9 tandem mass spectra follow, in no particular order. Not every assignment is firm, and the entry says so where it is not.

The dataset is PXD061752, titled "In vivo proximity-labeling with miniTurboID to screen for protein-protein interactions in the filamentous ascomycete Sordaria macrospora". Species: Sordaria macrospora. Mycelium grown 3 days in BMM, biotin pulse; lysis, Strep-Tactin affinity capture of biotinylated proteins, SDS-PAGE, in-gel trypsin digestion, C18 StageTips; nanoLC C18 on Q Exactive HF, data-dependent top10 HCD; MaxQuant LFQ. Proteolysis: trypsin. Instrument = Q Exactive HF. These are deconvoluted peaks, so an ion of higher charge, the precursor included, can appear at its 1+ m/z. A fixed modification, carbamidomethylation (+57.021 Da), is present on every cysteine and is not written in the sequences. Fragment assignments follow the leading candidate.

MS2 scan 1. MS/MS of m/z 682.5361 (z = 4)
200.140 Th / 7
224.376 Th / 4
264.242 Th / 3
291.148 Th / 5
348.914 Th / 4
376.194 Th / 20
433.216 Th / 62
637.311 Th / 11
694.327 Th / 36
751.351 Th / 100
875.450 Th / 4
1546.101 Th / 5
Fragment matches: 433.216 is y5
Call: VVSSGYDHDFSYGGAGSAMM(ox)AMGSGGGR, 30%; or VVSSGYDHDFSYGGAGSAM(ox)MAMGSGGGR, 20%; or VVSSGYDHDFSYGGAGSAMMAM(ox)GSGGGR, 15%; or other, 35%
Localization is not certain.

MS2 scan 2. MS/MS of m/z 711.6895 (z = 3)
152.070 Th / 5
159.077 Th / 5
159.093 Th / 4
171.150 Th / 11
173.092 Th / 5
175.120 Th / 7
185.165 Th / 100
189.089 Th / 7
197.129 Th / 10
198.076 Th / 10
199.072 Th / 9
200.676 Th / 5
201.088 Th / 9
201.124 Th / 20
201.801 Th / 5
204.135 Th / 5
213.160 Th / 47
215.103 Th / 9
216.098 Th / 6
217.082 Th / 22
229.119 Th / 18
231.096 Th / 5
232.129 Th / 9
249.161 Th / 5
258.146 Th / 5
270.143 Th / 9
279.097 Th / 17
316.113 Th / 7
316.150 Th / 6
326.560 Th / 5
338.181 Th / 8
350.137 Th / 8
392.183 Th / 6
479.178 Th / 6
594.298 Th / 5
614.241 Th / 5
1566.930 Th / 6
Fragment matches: none
Call: no peptide assigned

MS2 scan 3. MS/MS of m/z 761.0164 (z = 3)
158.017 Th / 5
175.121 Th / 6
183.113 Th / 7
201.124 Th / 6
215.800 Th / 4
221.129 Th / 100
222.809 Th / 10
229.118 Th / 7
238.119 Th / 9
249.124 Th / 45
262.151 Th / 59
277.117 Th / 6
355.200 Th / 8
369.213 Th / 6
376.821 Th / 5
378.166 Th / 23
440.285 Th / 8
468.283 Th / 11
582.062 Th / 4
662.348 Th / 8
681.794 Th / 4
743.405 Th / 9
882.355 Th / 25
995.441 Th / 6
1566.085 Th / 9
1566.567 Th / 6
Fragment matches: none
Call: unassigned

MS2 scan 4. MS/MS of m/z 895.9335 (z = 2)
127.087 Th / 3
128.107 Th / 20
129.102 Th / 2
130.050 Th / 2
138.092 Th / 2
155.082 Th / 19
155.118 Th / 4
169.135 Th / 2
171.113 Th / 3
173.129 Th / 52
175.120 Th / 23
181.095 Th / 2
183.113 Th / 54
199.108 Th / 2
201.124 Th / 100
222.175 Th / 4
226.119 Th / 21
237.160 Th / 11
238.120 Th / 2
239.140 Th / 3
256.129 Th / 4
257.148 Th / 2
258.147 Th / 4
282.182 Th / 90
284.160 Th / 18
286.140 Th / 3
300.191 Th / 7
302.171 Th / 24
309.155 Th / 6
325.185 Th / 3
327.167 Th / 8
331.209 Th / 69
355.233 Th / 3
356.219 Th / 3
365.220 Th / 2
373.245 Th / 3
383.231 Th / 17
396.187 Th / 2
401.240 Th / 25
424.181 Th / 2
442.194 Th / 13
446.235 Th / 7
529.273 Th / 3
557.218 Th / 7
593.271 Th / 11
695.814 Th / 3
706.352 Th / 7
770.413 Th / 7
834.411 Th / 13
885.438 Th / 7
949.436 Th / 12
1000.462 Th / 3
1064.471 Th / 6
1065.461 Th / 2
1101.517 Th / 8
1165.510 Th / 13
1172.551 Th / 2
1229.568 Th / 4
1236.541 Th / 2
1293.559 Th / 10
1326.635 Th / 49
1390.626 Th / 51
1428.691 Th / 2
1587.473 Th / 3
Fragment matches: 175.120 is y1 +R | 258.147 is b2 +KE | 706.352 is b6 | 834.411 is b7 +Q
Call: KEIDGYQNHM(ox)DRLR, 30%; or other, 70%

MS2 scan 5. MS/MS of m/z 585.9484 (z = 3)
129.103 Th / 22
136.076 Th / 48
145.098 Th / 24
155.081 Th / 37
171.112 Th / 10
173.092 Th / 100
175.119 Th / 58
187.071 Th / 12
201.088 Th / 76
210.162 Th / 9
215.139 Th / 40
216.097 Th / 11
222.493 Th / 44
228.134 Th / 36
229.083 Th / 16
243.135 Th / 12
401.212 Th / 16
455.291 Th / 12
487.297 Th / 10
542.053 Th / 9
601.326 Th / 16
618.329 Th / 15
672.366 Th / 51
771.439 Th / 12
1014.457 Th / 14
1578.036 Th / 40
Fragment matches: none
Call: none found

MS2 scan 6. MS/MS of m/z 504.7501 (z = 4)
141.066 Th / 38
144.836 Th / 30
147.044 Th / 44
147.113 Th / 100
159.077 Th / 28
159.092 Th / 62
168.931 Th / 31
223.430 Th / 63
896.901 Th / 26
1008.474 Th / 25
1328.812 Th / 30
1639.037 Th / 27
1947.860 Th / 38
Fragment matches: none
Call: unassigned

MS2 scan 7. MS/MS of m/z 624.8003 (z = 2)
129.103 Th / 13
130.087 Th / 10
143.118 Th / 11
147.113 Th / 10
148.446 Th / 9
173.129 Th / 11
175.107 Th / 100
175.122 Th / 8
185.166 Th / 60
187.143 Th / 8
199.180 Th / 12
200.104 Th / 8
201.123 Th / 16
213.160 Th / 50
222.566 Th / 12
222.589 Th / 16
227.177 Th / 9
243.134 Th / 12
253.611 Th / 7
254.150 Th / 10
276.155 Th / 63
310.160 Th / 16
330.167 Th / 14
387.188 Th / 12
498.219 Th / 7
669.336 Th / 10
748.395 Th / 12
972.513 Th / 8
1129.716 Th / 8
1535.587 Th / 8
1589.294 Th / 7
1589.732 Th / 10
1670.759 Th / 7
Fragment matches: none
Call: no confident match

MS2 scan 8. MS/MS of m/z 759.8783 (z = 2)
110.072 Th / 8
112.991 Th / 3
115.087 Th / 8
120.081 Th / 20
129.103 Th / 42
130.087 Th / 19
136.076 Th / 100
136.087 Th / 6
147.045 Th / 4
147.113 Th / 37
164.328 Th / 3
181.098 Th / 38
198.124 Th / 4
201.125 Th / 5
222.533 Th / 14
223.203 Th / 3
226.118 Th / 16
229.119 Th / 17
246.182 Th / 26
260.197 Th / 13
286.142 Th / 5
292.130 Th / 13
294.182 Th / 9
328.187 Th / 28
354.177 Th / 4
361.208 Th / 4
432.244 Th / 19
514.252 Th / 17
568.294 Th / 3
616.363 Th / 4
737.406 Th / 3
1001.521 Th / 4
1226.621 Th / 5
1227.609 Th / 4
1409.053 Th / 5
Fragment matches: none
Call: no reliable match

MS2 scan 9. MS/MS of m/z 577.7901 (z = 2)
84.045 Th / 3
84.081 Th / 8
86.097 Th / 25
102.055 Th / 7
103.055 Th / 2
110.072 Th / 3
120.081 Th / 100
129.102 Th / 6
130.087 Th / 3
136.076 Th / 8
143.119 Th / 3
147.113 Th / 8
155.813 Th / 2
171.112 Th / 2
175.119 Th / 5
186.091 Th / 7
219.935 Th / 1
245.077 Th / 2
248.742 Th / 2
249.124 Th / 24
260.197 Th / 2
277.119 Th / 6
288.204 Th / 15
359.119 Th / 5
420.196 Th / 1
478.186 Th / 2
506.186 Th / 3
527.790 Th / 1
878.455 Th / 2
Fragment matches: none
Call: no confident match